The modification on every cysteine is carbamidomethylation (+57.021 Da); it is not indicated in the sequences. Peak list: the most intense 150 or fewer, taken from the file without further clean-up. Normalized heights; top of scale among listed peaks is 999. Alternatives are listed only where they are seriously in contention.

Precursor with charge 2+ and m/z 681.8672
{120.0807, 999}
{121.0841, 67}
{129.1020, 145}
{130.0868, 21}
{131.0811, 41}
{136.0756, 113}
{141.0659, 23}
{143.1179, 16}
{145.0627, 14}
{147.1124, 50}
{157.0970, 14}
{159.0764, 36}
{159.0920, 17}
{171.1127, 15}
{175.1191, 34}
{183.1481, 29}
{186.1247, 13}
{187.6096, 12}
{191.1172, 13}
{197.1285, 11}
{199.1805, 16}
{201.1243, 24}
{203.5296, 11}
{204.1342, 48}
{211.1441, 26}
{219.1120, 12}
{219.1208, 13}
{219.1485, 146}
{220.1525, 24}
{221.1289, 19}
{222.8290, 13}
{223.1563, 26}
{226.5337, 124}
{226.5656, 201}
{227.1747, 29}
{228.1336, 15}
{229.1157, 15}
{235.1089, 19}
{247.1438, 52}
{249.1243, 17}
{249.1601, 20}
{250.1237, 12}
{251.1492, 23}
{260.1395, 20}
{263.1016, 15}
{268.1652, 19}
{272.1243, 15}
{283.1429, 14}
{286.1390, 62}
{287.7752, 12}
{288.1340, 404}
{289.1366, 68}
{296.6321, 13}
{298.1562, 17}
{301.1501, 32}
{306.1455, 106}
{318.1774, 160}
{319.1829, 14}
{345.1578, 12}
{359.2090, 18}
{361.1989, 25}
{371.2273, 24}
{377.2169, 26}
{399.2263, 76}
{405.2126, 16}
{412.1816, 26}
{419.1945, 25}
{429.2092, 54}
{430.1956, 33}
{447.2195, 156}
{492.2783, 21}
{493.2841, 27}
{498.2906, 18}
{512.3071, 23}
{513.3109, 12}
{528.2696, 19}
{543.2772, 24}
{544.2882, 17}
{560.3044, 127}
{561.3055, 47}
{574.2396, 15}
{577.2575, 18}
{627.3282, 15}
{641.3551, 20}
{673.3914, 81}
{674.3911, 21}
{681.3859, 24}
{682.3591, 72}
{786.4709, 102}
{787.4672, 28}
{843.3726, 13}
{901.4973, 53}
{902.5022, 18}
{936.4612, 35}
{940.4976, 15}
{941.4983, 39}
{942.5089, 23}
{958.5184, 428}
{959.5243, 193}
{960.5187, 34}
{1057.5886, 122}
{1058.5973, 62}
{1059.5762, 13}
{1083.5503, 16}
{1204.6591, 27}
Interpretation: GTFVGDLLIENGK
Conf.: weak, 50%
Alternative assignments: GTFVGDILIENGK (weak, 50%)
Leucine and isoleucine cannot be told apart here.
Interpreted peaks, assuming the first: {"120.0807": "imm. F", "958.5184": "y9", "288.1340": "b3-H2O", "959.5243": "y9 M+1", "318.1774": "y3", "447.2195": "y4", "219.1485": "internal-FV-CO", "129.1020": "y1-H2O", "560.3044": "y5", "1057.5886": "y10", "306.1455": "b3", "786.4709": "y7", "673.3914": "y6", "399.2263": "internal-GDLL", "289.1366": "b3-H2O M+1", "121.0841": "imm. F M+1", "286.1390": "internal-GDL", "1058.5973": "y10 M+1", "429.2092": "y4-H2O", "901.4973": "y8", "247.1438": "internal-FV", "147.1124": "y1", "204.1342": "y2", "561.3055": "y5 M+1", "131.0811": "a2", "941.4983": "y9-NH3", "159.0764": "b2", "430.1956": "y4-NH3", "301.1501": "y3-NH3", "227.1747": "internal-LL", "787.4672": "y7 M+1", "1204.6591": "y11", "377.2169": "a4", "419.1945": "internal-FVGD", "543.2772": "y5-NH3", "220.1525": "internal-FV-CO M+1", "141.0659": "b2-H2O", "942.5089": "y9-NH3 M+1", "130.0868": "y1-NH3", "674.3911": "y6 M+1", "221.1289": "internal-TF-CO", "577.2575": "b6", "902.5022": "y8 M+1", "249.1243": "internal-TF", "199.1805": "internal-LL-CO", "405.2126": "b4", "272.1243": "internal-VGD", "157.0970": "internal-VG", "319.1829": "y3 M+1", "186.1247": "y2-H2O"}

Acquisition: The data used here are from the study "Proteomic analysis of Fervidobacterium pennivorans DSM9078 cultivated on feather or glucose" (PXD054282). Biological source: Fervidobacterium pennivorans DSM 9078. The sample: strain: DSM 9078; genome: CP003260. The peptides come from proteins digested with trypsin. Spectra from Orbitrap Exploris 480.